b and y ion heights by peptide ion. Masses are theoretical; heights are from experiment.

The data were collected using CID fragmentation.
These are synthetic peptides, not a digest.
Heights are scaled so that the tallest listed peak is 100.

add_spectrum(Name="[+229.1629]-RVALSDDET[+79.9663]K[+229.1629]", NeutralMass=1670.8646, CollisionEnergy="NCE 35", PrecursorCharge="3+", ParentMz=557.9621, mz_array=[278.6920, 335.2341, 343.6698, 376.2757, 378.7501, 386.2713, 401.1833, 436.2636, 458.6967, 485.3397, 493.7770, 502.2128, 594.2734, 643.8076, 648.8054, 669.4609, 686.3323, 756.4929, 801.3593, 916.3862, 986.5468], intensity_array=[2, 3, 1, 32, 4, 2, 2, 100, 2, 7, 96, 2, 1, 1, 2, 4, 7, 2, 25, 1, 2], ion=["b3++", "b4++", "y3++", "y1", "b5++", "b1", "y4++", "b6++", "y5++", "b2", "b7++", "y6++", "y8++", "y9++", "b9++", "b4", "y3", "b5", "y4", "y5", "b7"])

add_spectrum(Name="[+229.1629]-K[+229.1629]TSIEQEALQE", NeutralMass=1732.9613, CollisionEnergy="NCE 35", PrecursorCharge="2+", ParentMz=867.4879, mz_array=[276.1190, 389.2031, 509.3209, 573.3502, 587.4281, 637.8715, 673.3900, 688.4758, 717.3414, 729.9321, 775.5078, 793.9614, 846.3840, 888.5919, 1017.6345, 1145.6930, 1274.7356, 1345.7727, 1458.8568], intensity_array=[1, 1, 7, 11, 5, 61, 99, 2, 2, 100, 2, 85, 1, 6, 12, 8, 9, 12, 18], ion=["y2", "y3", "b5++", "b6++", "b1", "b7++", "b8++", "b2", "y6", "b9++", "b3", "b10++", "y7", "b4", "b5", "b6", "b7", "b8", "b9"])

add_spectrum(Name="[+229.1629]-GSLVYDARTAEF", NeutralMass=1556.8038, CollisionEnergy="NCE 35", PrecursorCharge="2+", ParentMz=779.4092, mz_array=[374.2237, 487.3078, 546.3060, 586.3762, 596.8298, 623.3148, 632.3484, 694.3519, 696.8697, 749.4395, 809.3788, 864.4664, 935.5035, 972.4421, 1071.5105, 1184.5946], intensity_array=[4, 7, 5, 10, 2, 2, 5, 100, 27, 5, 1, 94, 3, 4, 3, 2], ion=["b2", "b3", "b8++", "b4", "b9++", "y5", "b10++", "y6", "b11++", "b5", "y7", "b6", "b7", "y8", "y9", "y10"])

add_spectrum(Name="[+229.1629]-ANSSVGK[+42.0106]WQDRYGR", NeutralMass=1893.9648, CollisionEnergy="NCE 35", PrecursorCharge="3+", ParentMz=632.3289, mz_array=[232.1404, 276.1561, 301.2073, 333.6695, 395.2037, 397.6988, 415.2502, 458.2585, 490.7385, 502.2823, 551.3049, 575.7913, 589.3143, 604.3020, 615.3275, 653.8362, 666.3318, 672.8409, 688.3827, 697.3522, 740.8682, 745.4042, 750.8915, 794.3904, 797.8896, 832.4232, 860.9338, 915.5097, 980.4697, 1101.5890, 1229.6476], intensity_array=[5, 100, 8, 3, 26, 3, 9, 3, 5, 9, 26, 4, 35, 13, 4, 7, 3, 2, 30, 9, 17, 22, 32, 2, 35, 17, 53, 44, 2, 6, 2], ion=["y2", "y4++", "b1", "y5++", "y3", "y6++", "b2", "b7++", "y7++", "b3", "y4", "y8++", "b4", "y9++", "b9++", "y10++", "y5", "b10++", "b5", "y11++", "y12++", "b6", "b11++", "y6", "y13++", "b12++", "b13++", "b7", "y7", "b8", "b9"])